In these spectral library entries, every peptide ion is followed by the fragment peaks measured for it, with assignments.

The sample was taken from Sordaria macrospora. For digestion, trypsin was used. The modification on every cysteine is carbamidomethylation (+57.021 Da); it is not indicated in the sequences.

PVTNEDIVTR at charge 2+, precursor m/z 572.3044
86.097 [1] <immonium L/I>
169.133 [76] <a2>
175.119 [4] <y1>
197.128 [28] <b2>
201.124 [2] <internal VT>
216.098 [2] <internal TN>
254.149 [1]
259.140 [1] <y2-NH3>
276.166 [4] <y2>
298.176 [6] <b3>
301.785 [1]
375.234 [6] <y3>
412.222 [1] <b4>
443.143 [1]
460.166 [1] <internal TNED>
488.319 [16] <y4>
514.767 [1] <y9-H2O^2+>
563.299 [6] <precursor-H2O^2+>
563.792 [1] <precursor-NH3^2+>
603.345 [12] <y5>
656.282 [2] <b6>
714.377 [1] <y6-H2O>
732.390 [10] <y6>
846.433 [19] <y7>
903.453 [2]
929.468 [4] <y8-H2O>
930.444 [3] <y8-NH3>
947.474 [100] <y8>
958.441 [2]
1046.542 [15] <y9>
Estimated probability: 0.99

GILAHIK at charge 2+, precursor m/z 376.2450
56.050 [1]
70.065 [4]
72.081 [6]
74.061 [3]
84.045 [1]
84.081 [7] <immonium K-NH3>
86.097 [48] <immonium L/I>
110.071 [10] <immonium H>
120.081 [1]
126.438 [1]
126.454 [2]
129.102 [5] <y1-H2O>
130.086 [2] <y1-NH3>
136.075 [8]
138.066 [2]
143.118 [100] <a2>
147.113 [6] <y1>
149.103 [9]
157.134 [1]
171.113 [15] <b2>
175.119 [3]
196.720 [5]
199.180 [1]
209.103 [8] <internal AH>
223.155 [3] <internal HI-CO>
251.150 [6] <internal HI>
260.195 [6] <y2>
276.166 [3]
291.192 [5] <y5^2+>
304.176 [1]
322.187 [34] <internal LAH>
323.018 [16]
360.068 [4]
389.250 [2]
397.255 [9] <y3>
407.277 [4]
435.270 [9] <internal ILAH>
468.293 [17] <y4>
581.376 [26] <y5>
664.340 [1]
Estimated probability: 0.95

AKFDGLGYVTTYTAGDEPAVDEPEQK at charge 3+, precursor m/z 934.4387
201.124 [4] <internal VT>
229.118 [14]
258.145 [4] <y2-NH3>
275.172 [6] <y2>
345.140 [5] <internal TAGD>
355.163 [4] <internal PEQ>
383.195 [5] <internal PAVD>
480.228 [5]
501.268 [44] <y4>
609.263 [6]
612.301 [11] <y5-H2O>
630.308 [16] <y5>
632.340 [5] <b6>
708.337 [4]
745.337 [28] <y6>
772.330 [7]
844.407 [17] <y7>
852.426 [11] <b8>
904.455 [11]
915.445 [12] <y8>
951.491 [14] <b9>
968.458 [33]
1005.504 [5]
1012.499 [100] <y9>
1052.539 [9] <b10>
1069.508 [11]
1123.524 [7] <y10-H2O>
1135.583 [5] <b11-H2O>
1140.541 [8]
1153.595 [6] <b11>
1254.589 [5]
1256.564 [8] <y11>
1313.584 [29] <y12>
1316.651 [8] <b12>
1384.626 [11] <y13>
1426.625 [6]
1485.674 [7] <y14>
1540.661 [5]
1660.770 [5] <b16>
1789.852 [8] <b17>
Estimated probability: 0.90

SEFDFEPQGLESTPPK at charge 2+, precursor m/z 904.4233
189.087 [15] <a2>
217.082 [41] <b2>
226.119 [6] <internal PQ>
235.108 [8] <internal FD-CO>
244.166 [9] <y2>
263.103 [16] <internal FD>
277.118 [11] <internal EF>
319.128 [6]
328.113 [7]
341.217 [55] <y3>
364.151 [9] <b3>
392.144 [7] <internal EFD>
410.167 [6]
461.166 [13] <b4-H2O>
475.167 [12]
479.179 [17] <b4>
499.334 [14]
525.267 [9] <internal PQGLE>
608.227 [8]
658.342 [7] <y6>
677.323 [7]
695.331 [7]
713.344 [7]
748.332 [7]
766.463 [7]
817.330 [6]
828.445 [11] <y8>
861.424 [6]
864.436 [10]
940.506 [9]
964.392 [8]
1049.608 [12]
1053.558 [100] <y10>
1129.511 [6]
1147.592 [8]
1165.590 [5]
1182.600 [18] <y11>
1330.671 [8]
1445.697 [9]
2144.923 [27]
Estimated probability: 0.99

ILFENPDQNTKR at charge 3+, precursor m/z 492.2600
120.081 [28] <immonium F>
129.102 [2]
175.119 [7] <y1>
197.747 [1]
199.180 [39] <a2>
203.102 [2]
213.087 [3] <internal PD>
215.139 [2]
226.082 [4] <internal EN-H2O>
227.175 [13] <b2>
233.165 [10] <internal LF-CO>
244.093 [3] <internal EN>
249.123 [18] <internal FE-CO>
261.160 [5] <internal LF>
277.118 [20] <internal FE>
303.214 [2] <y2>
315.171 [1] <y5-NH3^2+>
381.199 [2] <y6^2+>
391.161 [7] <internal FEN>
404.263 [3] <y3>
478.234 [6] <y8-NH3^2+>
518.304 [6] <y4>
616.288 [2] <y10-NH3^2+>
629.336 [4] <y5-NH3>
646.363 [18] <y5>
761.387 [8] <y6>
840.431 [5] <y7-H2O>
841.418 [4] <y7-NH3>
858.439 [100] <y7>
955.458 [4] <y8-NH3>
972.478 [49] <y8>
1083.512 [9] <y9-H2O>
1084.500 [2] <y9-NH3>
1101.530 [15] <y9>
1112.488 [3]
1212.569 [3]
1214.610 [2]
1248.595 [22] <y10>
1343.666 [1] <y11-H2O>
1361.678 [10] <y11>
Estimated probability: 0.99

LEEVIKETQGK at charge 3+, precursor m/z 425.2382
102.055 [19] <immonium E>
110.072 [12]
129.102 [100] <y1-H2O>
130.086 [16] <y1-NH3>
136.076 [15]
147.112 [19] <y1>
173.129 [13]
175.120 [10]
183.114 [10]
185.165 [13]
186.124 [10] <y2-H2O>
196.806 [10]
201.123 [39] <internal EV-CO>
204.134 [32] <y2>
215.139 [83] <a2>
229.118 [20] <internal EV>
231.098 [16] <internal ET>
241.083 [13] <internal EE-H2O>
242.187 [9] <internal IK>
243.134 [40] <b2>
259.092 [39] <internal EE>
272.171 [28]
315.167 [10] <y3-NH3>
332.192 [10] <y3>
340.149 [13] <internal EEV-H2O>
345.695 [11] <y6^2+>
358.161 [21] <internal EEV>
372.177 [14] <b3>
402.235 [21] <y7^2+>
433.240 [29] <y4>
451.768 [18] <y8^2+>
507.286 [42] <y9-H2O^2+>
544.276 [16] <y5-H2O>
562.283 [58] <y5>
690.378 [92] <y6>
803.460 [65] <y7>
902.534 [22] <y8>
1031.576 [50] <y9>
1142.604 [93] <y10-H2O>
1160.611 [89] <y10>
Estimated probability: 0.99